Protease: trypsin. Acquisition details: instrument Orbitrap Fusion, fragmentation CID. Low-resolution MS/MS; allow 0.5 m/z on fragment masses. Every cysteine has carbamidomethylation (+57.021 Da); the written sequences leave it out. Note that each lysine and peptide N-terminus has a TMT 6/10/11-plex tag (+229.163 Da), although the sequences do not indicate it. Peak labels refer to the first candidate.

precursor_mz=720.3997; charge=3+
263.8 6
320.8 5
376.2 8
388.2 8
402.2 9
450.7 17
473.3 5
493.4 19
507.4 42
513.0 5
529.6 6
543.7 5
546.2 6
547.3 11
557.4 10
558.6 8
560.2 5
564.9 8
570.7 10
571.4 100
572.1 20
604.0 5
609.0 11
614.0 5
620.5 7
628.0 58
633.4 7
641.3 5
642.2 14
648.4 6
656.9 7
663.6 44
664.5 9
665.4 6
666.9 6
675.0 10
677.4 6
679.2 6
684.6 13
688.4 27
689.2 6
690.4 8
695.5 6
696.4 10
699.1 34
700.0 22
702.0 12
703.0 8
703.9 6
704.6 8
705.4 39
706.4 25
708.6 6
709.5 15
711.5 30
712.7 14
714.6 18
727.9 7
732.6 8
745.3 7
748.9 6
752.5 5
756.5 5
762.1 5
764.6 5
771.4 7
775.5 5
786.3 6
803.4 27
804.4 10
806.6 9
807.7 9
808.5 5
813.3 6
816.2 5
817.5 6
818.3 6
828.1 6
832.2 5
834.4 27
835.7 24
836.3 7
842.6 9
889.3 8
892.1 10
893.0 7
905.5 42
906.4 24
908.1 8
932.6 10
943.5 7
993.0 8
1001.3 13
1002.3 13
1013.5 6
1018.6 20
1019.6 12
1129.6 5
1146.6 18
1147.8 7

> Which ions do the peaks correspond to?
402.2 [b5++] | 450.7 [b6++] | 473.3 [y4-NH3] | 507.4 [b7++] | 547.3 [y5] | 571.4 [b8++] | 628.0 [b9++] | 648.4 [y6] | 663.6 [b10++] | 688.4 [y7-NH3] | 705.4 [y7] | 714.6 [prec-H2O+++] | 727.9 [b11++] | 756.5 [b12++] | 803.4 [b5] | 804.4 [b5 13C] | 834.4 [y8] | 892.1 [b15++] | 905.5 [y9] | 906.4 [y9 13C] | 1013.5 [b7] | 1018.6 [y10] | 1019.6 [y10 13C] | 1146.6 [y11] | 1147.8 [y11 13C]

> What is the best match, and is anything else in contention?
RASMQPIQIAEGTGITTR [high]

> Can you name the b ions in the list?
b5, b6, b7, b8, b9, b10, b11, b12 and b15.

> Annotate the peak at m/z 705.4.
The peak at m/z 705.4 comes from y7, that is, the last 7 residues (GTGITTR), charge 1+.

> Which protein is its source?
Nuclear mitotic apparatus protein 1 (NUMA1, Q14980), residues 1967 to 1984.

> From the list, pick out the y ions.
y5, y6, y7, y8, y9, y10 and y11.